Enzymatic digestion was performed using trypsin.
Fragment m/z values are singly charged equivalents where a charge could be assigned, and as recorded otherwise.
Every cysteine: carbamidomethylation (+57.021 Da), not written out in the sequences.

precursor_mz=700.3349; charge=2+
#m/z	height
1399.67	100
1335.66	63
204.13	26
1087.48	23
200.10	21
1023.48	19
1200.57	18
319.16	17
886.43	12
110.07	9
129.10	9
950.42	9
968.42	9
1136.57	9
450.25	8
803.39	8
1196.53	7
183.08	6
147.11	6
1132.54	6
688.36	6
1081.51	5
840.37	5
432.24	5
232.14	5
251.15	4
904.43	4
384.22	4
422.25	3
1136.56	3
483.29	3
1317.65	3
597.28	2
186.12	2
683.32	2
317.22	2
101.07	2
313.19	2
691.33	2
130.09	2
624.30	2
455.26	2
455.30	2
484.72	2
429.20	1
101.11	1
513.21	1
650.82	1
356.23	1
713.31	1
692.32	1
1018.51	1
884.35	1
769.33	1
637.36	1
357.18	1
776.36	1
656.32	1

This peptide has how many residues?
13 residues in total.

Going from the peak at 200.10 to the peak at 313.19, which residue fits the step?
Taking the difference yields 113.09, in agreement with leucine or isoleucine (L/I), residue mass 113.08.

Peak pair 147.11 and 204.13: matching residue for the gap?
Subtraction gives 57.02, which matches the residue mass of glycine (G) (57.02).

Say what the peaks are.
147.11,y1 +K
204.13,y2 +G
319.16,y3 +D
432.24,y4 +I
688.36,y7 +GAQ
803.39,y8 +D
950.42,y9 +M[Oxidation]
1087.48,y10 +H
1200.57,y11 +L
200.10,b2 +AQ
313.19,b3 +L
450.25,b4 +H
597.28,b5 +M[Oxidation]
769.33,b7 +DG
840.37,b8 +A
968.42,b9 +Q
484.72,b9 2+
1081.51,b10 +I
1196.53,b11 +D
129.10,y1-H2O
130.09,y1-NH3
186.12,y2-H2O
886.43,y9-CH4SO
1023.48,y10-CH4SO
1136.56,y11-CH4SO
183.08,b2-NH3
776.36,b8-CH4SO
904.43,b9-CH4SO
1132.54,b11-CH4SO
422.25,a4
691.33,precursor-H2O 2+
1399.67,precursor
251.15,int LH
357.18,int QID
513.21,int LHM[Oxidation]D
101.07,immonium Q
101.11,immonium K
110.07,immonium H

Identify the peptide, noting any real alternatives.
AQLHM[Oxidation]DGAQIDGK (secure, 99%)

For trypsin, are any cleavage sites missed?
None present.

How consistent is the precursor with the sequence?
The calculated m/z comes out at 700.3354, for an error of -0.7 ppm.

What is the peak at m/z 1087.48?
m/z 1087.48 is identified as y10, representing the last 10 residues (HMDGAQIDGK), charge 1+.